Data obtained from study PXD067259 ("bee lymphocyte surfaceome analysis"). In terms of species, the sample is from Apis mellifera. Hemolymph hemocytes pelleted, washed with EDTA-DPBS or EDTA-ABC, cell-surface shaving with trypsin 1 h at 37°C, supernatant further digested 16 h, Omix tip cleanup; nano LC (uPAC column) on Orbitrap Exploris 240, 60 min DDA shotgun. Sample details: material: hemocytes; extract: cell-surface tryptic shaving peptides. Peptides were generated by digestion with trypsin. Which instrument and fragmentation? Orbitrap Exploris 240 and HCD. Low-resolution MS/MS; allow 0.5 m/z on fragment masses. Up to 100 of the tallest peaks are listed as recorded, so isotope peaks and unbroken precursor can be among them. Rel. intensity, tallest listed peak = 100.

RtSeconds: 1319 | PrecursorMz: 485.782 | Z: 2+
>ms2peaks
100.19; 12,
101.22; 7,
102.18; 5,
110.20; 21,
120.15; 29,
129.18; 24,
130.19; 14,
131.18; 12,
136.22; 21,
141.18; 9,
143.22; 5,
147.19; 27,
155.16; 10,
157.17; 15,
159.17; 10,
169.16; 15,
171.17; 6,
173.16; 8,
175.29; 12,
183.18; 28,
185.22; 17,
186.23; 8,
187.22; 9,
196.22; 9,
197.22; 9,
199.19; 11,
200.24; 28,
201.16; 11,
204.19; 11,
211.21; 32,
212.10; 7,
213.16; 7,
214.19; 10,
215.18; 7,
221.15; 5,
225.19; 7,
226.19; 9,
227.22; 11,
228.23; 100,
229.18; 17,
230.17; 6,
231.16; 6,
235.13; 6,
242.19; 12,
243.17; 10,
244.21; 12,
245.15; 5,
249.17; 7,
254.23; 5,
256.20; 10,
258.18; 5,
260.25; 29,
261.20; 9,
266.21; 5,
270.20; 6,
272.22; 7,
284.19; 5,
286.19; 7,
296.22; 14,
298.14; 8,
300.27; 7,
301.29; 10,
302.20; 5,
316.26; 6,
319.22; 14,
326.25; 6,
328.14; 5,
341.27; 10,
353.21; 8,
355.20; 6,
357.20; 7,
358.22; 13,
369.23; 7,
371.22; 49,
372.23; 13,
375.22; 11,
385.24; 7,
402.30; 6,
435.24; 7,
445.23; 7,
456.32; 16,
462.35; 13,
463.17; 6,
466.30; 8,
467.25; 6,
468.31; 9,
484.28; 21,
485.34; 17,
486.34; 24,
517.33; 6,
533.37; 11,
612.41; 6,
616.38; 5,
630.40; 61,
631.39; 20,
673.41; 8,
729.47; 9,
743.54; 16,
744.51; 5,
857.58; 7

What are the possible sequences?
LNLPASDIK
Match confidence: confident, 99%
Not ruled out: none found

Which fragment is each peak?
129.18 -> y1-H2O; 147.19 -> y1; 200.24 -> a2; 211.21 -> b2-NH3; 228.23 -> b2; 260.25 -> y2; 341.27 -> b3; 357.20 -> y3-H2O; 358.22 -> y3-NH3; 375.22 -> y3; 462.35 -> y4; 533.37 -> y5; 612.41 -> y6-H2O; 630.40 -> y6; 631.39 -> y6 M+1; 743.54 -> y7; 744.51 -> y7 M+1; 857.58 -> y8

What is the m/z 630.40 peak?
The identity of the m/z 630.40 peak is y6: the last 6 residues (PASDIK), charge 1+.

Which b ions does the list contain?
b2 and b3.

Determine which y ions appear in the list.
y1, y2, y3, y4, y5, y6, y7 and y8.